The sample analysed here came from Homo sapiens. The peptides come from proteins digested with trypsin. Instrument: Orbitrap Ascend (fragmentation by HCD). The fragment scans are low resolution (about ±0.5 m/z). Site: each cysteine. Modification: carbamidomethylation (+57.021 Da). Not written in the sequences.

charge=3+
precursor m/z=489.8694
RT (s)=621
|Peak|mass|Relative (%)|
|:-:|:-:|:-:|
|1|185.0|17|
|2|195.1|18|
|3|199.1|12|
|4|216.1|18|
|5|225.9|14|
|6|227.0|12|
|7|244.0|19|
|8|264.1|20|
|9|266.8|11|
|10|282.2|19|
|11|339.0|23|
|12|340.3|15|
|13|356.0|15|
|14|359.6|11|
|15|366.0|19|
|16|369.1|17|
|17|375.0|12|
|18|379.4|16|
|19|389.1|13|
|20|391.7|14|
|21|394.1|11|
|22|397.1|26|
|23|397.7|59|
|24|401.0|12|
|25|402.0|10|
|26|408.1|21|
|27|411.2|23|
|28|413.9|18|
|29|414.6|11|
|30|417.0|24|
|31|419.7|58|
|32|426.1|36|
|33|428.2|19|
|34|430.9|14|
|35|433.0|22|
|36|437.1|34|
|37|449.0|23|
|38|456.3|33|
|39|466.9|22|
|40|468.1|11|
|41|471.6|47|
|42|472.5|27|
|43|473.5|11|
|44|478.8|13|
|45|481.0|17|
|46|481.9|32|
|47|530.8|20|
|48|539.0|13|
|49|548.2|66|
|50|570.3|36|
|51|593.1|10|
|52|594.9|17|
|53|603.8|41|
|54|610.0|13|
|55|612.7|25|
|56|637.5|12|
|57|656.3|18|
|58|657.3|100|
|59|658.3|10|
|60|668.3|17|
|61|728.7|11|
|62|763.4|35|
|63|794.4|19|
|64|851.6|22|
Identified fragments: 657.3: y6+; 548.2: y10++; 397.7: y7++; 426.1: y8++; 570.3: y5+; 456.3: y4+; 612.7: y11++; 794.4: y7+; 282.2: y2+; 244.0: b2+; 216.1: a2+; 369.1: y3+; 185.0: y1+ or y3++; 658.3: y6+ 13C
Candidates, best first: {"NEEDEGHSNSSPR[Label:13C(6)15N(4)]": 0.99}
Modifications: a heavy SILAC label on R13 | Bond coverage: 9 of 12 | From protein: Heterogeneous nuclear ribonucleoprotein D0 (HNRNPD, Q14103) | Location: 73-85 | Neutral mass: 1466.586 Da | Order not shown by the fragments: N1-E2, D4-E5, P12-R13